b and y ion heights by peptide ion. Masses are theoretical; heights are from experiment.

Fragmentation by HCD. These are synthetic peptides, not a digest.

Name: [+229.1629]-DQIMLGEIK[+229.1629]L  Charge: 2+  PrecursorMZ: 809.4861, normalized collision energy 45
* 345.197 920 b1
* 473.256 1000 b2
* 489.360 290 y2
* 586.340 520 b3
* 602.444 140 y3
* 717.380 420 b4
* 731.486 20 y4
* 788.508 160 y5
* 830.464 150 b5
* 887.486 120 b6
* 901.592 50 y6
* 1016.528 150 b7
* 1032.632 50 y7
* 1129.612 30 b8

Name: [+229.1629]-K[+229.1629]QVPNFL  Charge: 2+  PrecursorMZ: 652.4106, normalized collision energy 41
* 132.102 62 y1
* 279.170 187 y2
* 393.213 31 y3
* 456.308 125 b4 2+
* 490.266 125 y4
* 513.329 1000 b5 2+
* 586.863 62 b6 2+
* 587.428 719 b1
* 715.487 781 b2
* 814.555 219 b3
* 1025.651 94 b5

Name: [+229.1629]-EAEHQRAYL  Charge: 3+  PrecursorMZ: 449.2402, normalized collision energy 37
* 132.102 210 y1
* 295.165 70 y2
* 348.679 230 b4 2+
* 359.213 350 b1
* 394.214 100 y6 2+
* 412.709 110 b5 2+
* 430.250 570 b2
* 490.759 430 b6 2+
* 522.303 220 y4
* 526.278 230 b7 2+
* 559.292 1000 b3
* 607.809 90 b8 2+
* 650.362 600 y5
* 696.351 80 b4
* 787.421 120 y6

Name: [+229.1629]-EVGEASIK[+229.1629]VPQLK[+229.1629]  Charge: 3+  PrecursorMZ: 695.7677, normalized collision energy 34
* 357.739 70 y4 2+
* 359.213 310 b1
* 376.276 230 y1
* 458.281 120 b2
* 489.360 150 y2
* 515.303 40 b3
* 585.902 120 y6 2+
* 617.418 50 y3
* 636.882 920 b8 2+
* 642.444 50 y7 2+
* 644.345 130 b4
* 686.416 960 b9 2+
* 714.471 1000 y4
* 721.479 120 y9 2+
* 734.942 10 b10 2+
* 786.000 30 y10 2+
* 798.972 80 b11 2+
* 802.414 70 b6
* 813.540 110 y5
* 814.511 140 y11 2+
* 855.514 50 b12 2+
* 864.045 80 y12 2+
* 915.498 40 b7
* 1170.797 10 y6
* 1272.756 20 b8
* 1371.825 10 b9

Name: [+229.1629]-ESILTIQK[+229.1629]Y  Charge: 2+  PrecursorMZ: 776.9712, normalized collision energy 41
* 359.213 580 b1
* 446.245 1000 b2
* 539.339 410 y2
* 559.329 870 b3
* 667.398 420 y3
* 672.413 830 b4
* 686.434 70 b8 2+
* 773.461 730 b5
* 780.482 240 y4
* 881.529 290 y5
* 886.545 170 b6
* 994.613 170 y6
* 1014.603 160 b7
* 1107.698 50 y7
* 1194.729 80 y8

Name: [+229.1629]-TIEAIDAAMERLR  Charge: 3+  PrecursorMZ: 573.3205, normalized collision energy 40
* 175.119 430 y1
* 222.656 170 y3 2+
* 288.203 90 y2
* 352.697 40 y5 2+
* 388.216 60 y6 2+
* 423.734 1000 y7 2+
* 444.302 210 b2
* 481.248 70 y8 2+
* 637.830 40 y11 2+
* 644.382 810 b4
* 704.387 50 y5
* 715.879 40 b11 2+
* 757.466 120 b5
* 772.421 50 b12 2+
* 775.424 30 y6
* 846.461 90 y7
* 872.493 350 b6
* 943.530 50 b7
* 961.488 50 y8
* 1014.567 30 b8
* 1074.572 20 y9

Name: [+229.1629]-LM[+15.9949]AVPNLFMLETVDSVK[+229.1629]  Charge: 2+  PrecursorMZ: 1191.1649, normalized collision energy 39
* 343.254 512 b1
* 376.276 791 y1
* 475.344 198 y2
* 490.290 372 b2
* 560.327 23 y8 2+
* 561.327 732 b3
* 562.376 1000 y3
* 660.395 663 b4
* 677.403 302 y4
* 776.472 128 y5
* 871.491 70 b6
* 877.519 244 y6
* 984.575 47 b7
* 1006.562 151 y7
* 1119.646 116 y8
* 1131.643 23 b8
* 1250.686 81 y9
* 1262.684 23 b9
* 1397.755 70 y10
* 1510.839 23 y11
* 1704.927 23 b13
* 1721.935 140 y13

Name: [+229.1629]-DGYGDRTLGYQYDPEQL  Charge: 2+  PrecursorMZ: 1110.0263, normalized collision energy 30
* 260.160 30 y2
* 345.197 80 b1
* 486.256 100 y4
* 565.282 20 b3
* 664.328 10 b10 2+
* 728.357 30 b11 2+
* 737.330 60 b5
* 809.889 30 b12 2+
* 867.402 1000 b13 2+
* 915.928 20 b14 2+
* 980.450 80 b15 2+
* 1044.479 80 b16 2+
* 1455.707 10 b11
* 1482.722 20 y12
* 1618.770 10 b12
* 1733.797 50 b13

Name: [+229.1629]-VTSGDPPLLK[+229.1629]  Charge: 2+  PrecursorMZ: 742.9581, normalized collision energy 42
* 329.239 780 b1
* 376.276 740 y1
* 398.778 40 y5 2+
* 430.286 240 b2
* 489.360 330 y2
* 517.318 100 b3
* 574.340 100 b4
* 602.444 110 y3
* 689.367 1000 b5
* 699.497 350 y4
* 786.419 50 b6
* 796.549 770 y5
* 883.472 20 b7
* 996.556 20 b8
* 1156.677 10 y9

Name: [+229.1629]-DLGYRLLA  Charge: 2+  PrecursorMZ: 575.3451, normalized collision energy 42
* 203.139 140 y2
* 345.197 630 b1
* 417.737 770 b5 2+
* 458.281 300 b2
* 472.324 70 y4
* 474.279 110 b6 2+
* 515.303 940 b3
* 530.821 90 b7 2+
* 635.388 40 y5
* 678.366 380 b4
* 692.409 170 y6
* 805.493 1000 y7